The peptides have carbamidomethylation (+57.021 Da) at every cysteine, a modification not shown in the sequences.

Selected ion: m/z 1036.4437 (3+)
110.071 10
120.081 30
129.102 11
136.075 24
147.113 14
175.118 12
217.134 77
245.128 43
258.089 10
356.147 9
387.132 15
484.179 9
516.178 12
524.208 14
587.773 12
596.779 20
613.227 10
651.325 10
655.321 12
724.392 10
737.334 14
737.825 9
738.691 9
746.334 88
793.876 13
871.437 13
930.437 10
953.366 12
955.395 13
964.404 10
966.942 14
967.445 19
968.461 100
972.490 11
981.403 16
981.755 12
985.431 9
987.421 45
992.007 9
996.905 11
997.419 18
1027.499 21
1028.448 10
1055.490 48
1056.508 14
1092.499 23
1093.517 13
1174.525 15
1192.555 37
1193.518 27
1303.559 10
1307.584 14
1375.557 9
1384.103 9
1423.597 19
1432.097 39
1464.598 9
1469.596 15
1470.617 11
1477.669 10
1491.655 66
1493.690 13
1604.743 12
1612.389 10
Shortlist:
1. FPPCEEYSQSDYLPSDHSPGYYAGGQR: 90%
Mods: only the fixed ones
Molecular formula: C137H187N35O47S
Monoisotopic mass: 3106.3039 Da
Cleavages seen: 13 of 26
Observed mass: 3106.309 Da
Peaks accounted for: 968.461 is y9; 746.334 is y14^2+; 217.134 is a2; 1491.655 is y14; 1055.490 is y10; 987.421 is y26^3+; 245.128 is b2; 1432.097 is y25^2+; 1192.555 is y11; 120.081 is immonium F; 136.075 is immonium Y; 596.779 is y11^2+; 1423.597 is y25-17^2+; 387.132 is int PCE; 1174.525 is y21^2+; 737.334 is y14-18^2+; 1307.584 is y12; 524.208 is int PSDHS; 793.876 is y15-18^2+; 516.178 is int PCEE; 175.118 is y1; 587.773 is y11-18^2+; 1604.743 is y15; 613.227 is int PPCEE; 1303.559 is y23^2+; 651.325 is y6; 110.071 is immonium H; 258.089 is int PC; 737.825 is y14-17^2+; 985.431 is y18^2+

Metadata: The sample: run type: standard. Tandem mass spectra were obtained by HCD. These are synthetic peptides, not a digest.